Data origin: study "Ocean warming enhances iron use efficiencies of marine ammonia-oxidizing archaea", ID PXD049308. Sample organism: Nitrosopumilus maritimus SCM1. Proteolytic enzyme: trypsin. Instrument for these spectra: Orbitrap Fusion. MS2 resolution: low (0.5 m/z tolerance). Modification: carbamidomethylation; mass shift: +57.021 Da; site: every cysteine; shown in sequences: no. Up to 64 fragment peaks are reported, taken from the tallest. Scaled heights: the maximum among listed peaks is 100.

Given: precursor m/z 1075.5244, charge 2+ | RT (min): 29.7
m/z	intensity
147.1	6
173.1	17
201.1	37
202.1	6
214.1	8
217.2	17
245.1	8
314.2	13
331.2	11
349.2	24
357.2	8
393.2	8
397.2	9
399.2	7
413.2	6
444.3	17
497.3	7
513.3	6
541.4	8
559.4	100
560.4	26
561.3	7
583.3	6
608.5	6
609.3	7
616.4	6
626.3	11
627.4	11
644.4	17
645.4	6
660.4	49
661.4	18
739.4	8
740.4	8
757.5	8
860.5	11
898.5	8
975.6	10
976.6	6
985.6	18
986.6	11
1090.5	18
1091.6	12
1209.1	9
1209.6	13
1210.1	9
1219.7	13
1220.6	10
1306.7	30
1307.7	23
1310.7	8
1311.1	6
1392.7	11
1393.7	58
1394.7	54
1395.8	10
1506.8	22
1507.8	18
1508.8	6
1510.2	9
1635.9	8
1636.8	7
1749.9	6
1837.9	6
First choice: TVLSNELSSEDDSITPISDK
Match confidence: 99%
Modified residues: none
Chemical formula: C89H148N22O39
Cleavages seen: 15 of 19
Protein: DNA-directed RNA polymerase subunit Rpo3 (rpo3, A9A5C5)
Location: 117-136
Precursor neutral mass: 2149.034 Da
Order not fixed by the main ion series: T1-V2, S13-I14, P16-I17, S18-D19
Peak annotations: 147.1: y(1), 173.1: a(2), 201.1: b(2), 245.1: y(2)-17, 314.2: b(3), 331.2: y(3)-18, 349.2: y(3), 444.3: y(4)-18, 497.3: b(5)-18, 541.4: y(5)-18, 559.4: y(5), 560.4: y(5) 13C, 616.4: a(6), 626.3: b(6)-18, 627.4: b(6)-17, 644.4: b(6), 645.4: b(6) 13C, 660.4: y(6), 661.4: y(6) 13C, 739.4: b(7)-18, 757.5: b(7), 860.5: y(8), 975.6: y(9), 976.6: y(9) 13C, 1090.5: y(10), 1091.6: y(10) 13C, 1219.7: y(11), 1220.6: y(11) 13C, 1306.7: y(12), 1307.7: y(12) 13C, 1393.7: y(13), 1394.7: y(13) 13C, 1506.8: y(14), 1507.8: y(14) 13C, 1635.9: y(15), 1636.8: y(15) 13C, 1749.9: y(16)